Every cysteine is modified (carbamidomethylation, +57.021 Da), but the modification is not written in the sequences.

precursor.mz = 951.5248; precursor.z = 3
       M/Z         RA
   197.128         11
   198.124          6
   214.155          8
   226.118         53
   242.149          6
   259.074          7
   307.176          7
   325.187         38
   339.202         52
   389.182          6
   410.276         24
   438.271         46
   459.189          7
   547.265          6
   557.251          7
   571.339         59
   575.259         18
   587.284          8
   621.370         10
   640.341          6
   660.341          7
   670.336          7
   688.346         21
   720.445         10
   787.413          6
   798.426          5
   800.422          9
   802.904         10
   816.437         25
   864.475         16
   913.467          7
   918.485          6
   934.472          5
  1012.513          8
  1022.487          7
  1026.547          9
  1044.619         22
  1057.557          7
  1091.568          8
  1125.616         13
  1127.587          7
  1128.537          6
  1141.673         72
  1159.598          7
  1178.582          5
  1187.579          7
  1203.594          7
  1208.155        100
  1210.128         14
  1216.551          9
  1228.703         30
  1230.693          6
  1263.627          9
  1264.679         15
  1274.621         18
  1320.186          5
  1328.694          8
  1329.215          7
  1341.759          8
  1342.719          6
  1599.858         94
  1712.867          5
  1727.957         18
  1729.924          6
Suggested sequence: unidentified

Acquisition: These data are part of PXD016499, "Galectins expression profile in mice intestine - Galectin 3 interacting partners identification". Organism of origin: Mus musculus. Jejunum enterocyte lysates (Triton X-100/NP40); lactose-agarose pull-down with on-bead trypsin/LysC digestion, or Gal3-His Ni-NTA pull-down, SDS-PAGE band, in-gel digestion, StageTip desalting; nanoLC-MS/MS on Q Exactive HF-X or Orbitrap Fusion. Cleaved with trypsin. Spectra were acquired by HCD fragmentation.